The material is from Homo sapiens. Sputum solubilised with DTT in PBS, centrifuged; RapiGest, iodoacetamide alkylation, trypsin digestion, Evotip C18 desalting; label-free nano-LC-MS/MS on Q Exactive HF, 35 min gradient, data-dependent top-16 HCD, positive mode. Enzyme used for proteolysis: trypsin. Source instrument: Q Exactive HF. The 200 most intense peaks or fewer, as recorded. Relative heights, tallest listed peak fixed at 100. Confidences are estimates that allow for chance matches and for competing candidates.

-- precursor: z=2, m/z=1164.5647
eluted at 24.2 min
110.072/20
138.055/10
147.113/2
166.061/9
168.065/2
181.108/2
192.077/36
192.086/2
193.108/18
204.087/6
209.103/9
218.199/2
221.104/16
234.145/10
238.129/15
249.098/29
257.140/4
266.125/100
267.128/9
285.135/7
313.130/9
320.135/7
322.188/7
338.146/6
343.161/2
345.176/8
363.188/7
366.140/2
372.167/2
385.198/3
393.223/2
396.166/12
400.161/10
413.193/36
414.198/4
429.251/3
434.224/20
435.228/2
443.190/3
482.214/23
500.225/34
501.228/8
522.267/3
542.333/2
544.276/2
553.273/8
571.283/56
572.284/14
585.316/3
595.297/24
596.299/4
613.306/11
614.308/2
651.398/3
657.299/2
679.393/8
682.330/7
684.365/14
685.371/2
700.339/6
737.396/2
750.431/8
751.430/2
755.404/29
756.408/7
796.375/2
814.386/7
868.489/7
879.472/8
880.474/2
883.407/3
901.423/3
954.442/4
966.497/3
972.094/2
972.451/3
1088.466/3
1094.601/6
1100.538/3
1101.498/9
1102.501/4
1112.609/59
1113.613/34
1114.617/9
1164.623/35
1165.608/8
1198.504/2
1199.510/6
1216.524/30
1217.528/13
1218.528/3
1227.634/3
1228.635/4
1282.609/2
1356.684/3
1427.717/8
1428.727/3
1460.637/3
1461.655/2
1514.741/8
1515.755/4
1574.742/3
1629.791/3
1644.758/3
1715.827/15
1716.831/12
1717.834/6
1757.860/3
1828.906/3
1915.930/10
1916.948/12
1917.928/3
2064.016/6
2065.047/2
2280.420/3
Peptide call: [+57.0215]-AHFSISNSAEDPFIAIHAESK [0.85]
Modifications: carbamidomethylation on the N-terminus
Elemental formula: C103H154N28O34
Calculated mass: 2327.1182 Da
Precursor mass error: -1.5 ppm
Share of listed intensity explained: 75%
Bond coverage: 20 of 20
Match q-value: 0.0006
Interpreted peaks:
y1	147.113
y2	234.145
y3	363.188
y4	434.224
y5	571.283
y6	684.365
y7	755.404
y8	868.489
y10	1112.609
y11	1227.634
y12	1356.684
y13	1427.717
y14	1514.741
y16	1715.827
y17	1828.906
y18	1915.930
y20^2	1100.538
b2	266.125
b3	413.193
b4	500.225
b5	613.306
b6	700.339
b7	814.386
b8	901.423
b9	972.451
b10	1101.498
b11	1216.524
b12^2	657.299
b13	1460.637
b15	1644.758
b16	1757.860
y3-H2O	345.176
y5-H2O	553.273
y7-H2O	737.396
y10-H2O	1094.601
b4-H2O	482.214
b5-H2O	595.297
b6-H2O	682.330
b7-H2O	796.375
b8-H2O	883.407
b9-H2O	954.442
b11-H2O	1198.504
a2	238.129
a3	385.198
a5	585.316
internal HA-CO	181.108
internal HA	209.103
internal HF-CO	257.140
internal HF	285.135
internal HAE-H2O	320.135
internal AIH	322.188
internal HAE	338.146
internal HFS	372.167
internal AIHA	393.223
internal PFIA	429.251
internal PFIAI	542.333
internal PFIAIH	679.393
imm H	110.072
b2 iso1	267.128
b3 iso1	414.198
y4 iso1	435.228
b4 iso1	501.228
y5 iso1	572.284
b5-H2O iso1	596.299
b5 iso1	614.308
y6 iso1	685.371
y7 iso1	756.408
b10 iso1	1102.501
y10 iso1	1113.613
y10 iso2	1114.617
b11 iso1	1217.528
b11 iso2	1218.528
y11 iso1	1228.635
y13 iso1	1428.727
y14 iso1	1515.755
y16 iso1	1716.831
y16 iso2	1717.834
y18 iso1	1916.948